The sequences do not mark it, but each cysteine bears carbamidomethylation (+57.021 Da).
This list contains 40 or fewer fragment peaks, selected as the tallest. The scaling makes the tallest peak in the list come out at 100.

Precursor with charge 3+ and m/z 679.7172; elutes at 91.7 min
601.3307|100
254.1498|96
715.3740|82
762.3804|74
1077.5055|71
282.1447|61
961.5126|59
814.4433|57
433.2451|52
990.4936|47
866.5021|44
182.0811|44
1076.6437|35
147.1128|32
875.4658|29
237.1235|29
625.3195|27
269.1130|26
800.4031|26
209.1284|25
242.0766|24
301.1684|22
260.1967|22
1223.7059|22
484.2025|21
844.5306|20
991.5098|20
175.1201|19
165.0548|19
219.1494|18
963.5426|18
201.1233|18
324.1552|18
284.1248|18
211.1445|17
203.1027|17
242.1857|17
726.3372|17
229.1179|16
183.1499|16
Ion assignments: {"175.1201": "y1+ +R", "601.3307": "y5+", "301.1684": "y5++", "715.3740": "y6+ +N", "814.4433": "y7+ +V", "961.5126": "y8+ +F", "242.1857": "b2+ +LK", "866.5021": "b8+", "963.5426": "b9+ +P", "1076.6437": "b10+ +L", "1223.7059": "b11+ +F", "254.1498": "b5-H2O++", "183.1499": "internal PL-CO", "201.1233": "internal TV", "211.1445": "internal PL", "229.1179": "internal LD", "284.1248": "internal PDA", "625.3195": "internal PDAILD"}
Potential peptides:
#1 LKPDAILDPLFVNPTVER: 0.90
Elemental formula: C94H153N23O27; Theoretical neutral mass: 2036.1306 Da; Error: -0.4 ppm; Matched intensity: 49%; Bond coverage: 8 of 17; From protein: D123 family protein (GL50803_007593, A8BR17); Taxon: Giardia intestinalis; Order not fixed by the main ion series: L1-K2, P3-D8, P14-E17

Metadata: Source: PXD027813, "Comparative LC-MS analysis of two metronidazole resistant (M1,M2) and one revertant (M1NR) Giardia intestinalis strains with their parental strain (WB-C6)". Organism: Giardia lamblia ATCC 50803. Sample conditions: material: trophozoite cells; medium: TYI-S-33; strain: WB-C6; genotype: parental, metronidazole sensitive. Protein digestion was performed with trypsin. Instrument and fragmentation method: Q Exactive Plus, HCD.